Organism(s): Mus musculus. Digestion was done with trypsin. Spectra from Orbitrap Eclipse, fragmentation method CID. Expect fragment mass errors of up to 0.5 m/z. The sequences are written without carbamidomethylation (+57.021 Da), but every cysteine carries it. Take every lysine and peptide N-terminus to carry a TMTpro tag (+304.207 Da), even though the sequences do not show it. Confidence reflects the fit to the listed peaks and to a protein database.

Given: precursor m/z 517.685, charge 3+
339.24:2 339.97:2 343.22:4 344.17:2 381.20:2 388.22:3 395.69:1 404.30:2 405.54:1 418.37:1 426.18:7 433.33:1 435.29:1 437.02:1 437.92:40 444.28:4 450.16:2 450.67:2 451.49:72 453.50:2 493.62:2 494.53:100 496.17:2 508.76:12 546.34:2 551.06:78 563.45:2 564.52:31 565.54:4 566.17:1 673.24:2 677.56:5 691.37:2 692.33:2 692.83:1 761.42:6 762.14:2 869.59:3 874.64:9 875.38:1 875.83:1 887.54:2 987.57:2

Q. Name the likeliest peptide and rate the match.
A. ETLLLLLK [probable]; alternatively ETLILLLK [outside chance]

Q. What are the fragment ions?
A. {"437.92": "b5^2", "451.49": "y1", "494.53": "b6^2", "508.76": "y6^2", "551.06": "b7^2", "564.52": "y2", "565.54": "y2 13C", "677.56": "y3", "761.42": "b4", "874.64": "b5", "987.57": "b6"}

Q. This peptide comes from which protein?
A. von Willebrand factor A domain-containing protein 5A (Vwa5a, Q99KC8), residues 311 to 318 (shared; other genes: 1).

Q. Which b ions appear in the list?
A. b4, b5, b6 and b7.

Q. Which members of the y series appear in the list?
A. y1, y2, y3 and y6.

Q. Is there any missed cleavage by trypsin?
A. No missed cleavages.